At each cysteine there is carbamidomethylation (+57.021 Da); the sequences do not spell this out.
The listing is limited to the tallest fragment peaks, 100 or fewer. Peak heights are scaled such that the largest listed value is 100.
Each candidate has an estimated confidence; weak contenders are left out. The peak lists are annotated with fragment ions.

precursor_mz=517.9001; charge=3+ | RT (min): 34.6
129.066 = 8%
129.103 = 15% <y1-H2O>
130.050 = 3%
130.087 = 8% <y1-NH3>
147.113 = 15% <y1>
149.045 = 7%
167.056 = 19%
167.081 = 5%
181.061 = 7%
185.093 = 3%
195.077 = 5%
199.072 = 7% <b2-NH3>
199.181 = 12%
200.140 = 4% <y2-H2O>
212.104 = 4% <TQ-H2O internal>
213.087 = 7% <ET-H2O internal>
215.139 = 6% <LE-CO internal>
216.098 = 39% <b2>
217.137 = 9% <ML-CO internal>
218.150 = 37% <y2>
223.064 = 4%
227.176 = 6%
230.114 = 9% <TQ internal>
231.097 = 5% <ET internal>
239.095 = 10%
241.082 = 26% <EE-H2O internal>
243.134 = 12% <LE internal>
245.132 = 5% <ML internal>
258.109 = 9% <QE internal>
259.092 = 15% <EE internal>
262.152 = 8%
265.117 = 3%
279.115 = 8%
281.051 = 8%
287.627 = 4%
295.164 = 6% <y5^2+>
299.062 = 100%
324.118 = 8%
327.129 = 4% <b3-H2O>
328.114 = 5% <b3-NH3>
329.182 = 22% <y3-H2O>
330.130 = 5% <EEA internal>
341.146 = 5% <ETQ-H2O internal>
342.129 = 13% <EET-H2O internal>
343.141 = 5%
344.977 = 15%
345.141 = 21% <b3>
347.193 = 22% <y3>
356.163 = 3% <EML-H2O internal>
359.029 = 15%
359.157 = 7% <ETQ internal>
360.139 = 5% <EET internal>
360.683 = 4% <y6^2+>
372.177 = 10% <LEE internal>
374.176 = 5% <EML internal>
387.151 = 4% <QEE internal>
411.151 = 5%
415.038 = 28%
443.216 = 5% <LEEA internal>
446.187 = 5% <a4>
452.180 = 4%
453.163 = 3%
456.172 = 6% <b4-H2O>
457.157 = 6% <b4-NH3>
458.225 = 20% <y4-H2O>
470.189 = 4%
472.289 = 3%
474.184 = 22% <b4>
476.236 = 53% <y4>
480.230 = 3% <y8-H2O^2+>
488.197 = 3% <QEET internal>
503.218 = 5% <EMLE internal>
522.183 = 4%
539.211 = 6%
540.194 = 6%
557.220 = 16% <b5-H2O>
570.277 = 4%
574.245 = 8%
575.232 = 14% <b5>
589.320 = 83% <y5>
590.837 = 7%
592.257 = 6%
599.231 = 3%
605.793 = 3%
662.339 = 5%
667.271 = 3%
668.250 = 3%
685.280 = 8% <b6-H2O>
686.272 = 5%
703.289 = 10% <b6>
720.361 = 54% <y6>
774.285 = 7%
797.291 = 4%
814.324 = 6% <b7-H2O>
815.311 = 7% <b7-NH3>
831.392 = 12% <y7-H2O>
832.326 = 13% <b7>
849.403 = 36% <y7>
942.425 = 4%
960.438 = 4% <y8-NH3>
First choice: SQEETQEMLEEAK
Est. probability: 99%
Alternatives: nothing close
Modifications: none | Theoretical neutral mass: 1550.6770 Da | Precursor mass error: +0.9 ppm | Backbone bonds with an ion: 11 of 12 | Measured neutral mass: 1550.678 Da | Order not shown by the fragments: S1-Q2

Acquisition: Sample: Homo sapiens. Peptides were fragmented with HCD.